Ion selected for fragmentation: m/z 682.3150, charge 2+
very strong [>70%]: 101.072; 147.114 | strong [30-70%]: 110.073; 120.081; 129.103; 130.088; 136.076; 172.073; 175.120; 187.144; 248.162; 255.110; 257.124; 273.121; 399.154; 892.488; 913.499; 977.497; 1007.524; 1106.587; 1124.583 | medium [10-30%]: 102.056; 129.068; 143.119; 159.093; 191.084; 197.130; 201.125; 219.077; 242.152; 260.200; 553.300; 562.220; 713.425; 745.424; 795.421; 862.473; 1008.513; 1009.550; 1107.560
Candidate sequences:
  M(+15.99)AEDLILYC(+47.98)TK | probable
Modifications: oxidation on M1 and trioxidation on C9
Molecular formula: C57H94N12O22S2
Monoisotopic mass: 1362.6047 Da
Error: +7.9 ppm
Matched intensity: 30%
Bonds covered: 5 of 10
Precursor neutral mass: 1362.615 Da
Residues whose order the peaks leave open: M1-A2, E3-L7
Assignments: 102.056 = E immonium | 129.103 = y1-H2O | 130.088 = y1-NH3 | 136.076 = Y immonium | 147.114 = y1 | 191.084 = a2 | 219.077 = b2 | 248.162 = y2 | 399.154 = y3 | 562.220 = y4

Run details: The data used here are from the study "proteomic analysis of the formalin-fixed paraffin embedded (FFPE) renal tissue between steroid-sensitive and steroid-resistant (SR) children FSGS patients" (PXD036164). The sample was obtained from Homo sapiens. Sample conditions: material: kidney biopsy, formalin-fixed paraffin-embedded; clinical group: focal segmental glomerulosclerosis (children). The proteins underwent trypsin digestion. Spectra were recorded on Q Exactive HF using HCD fragmentation.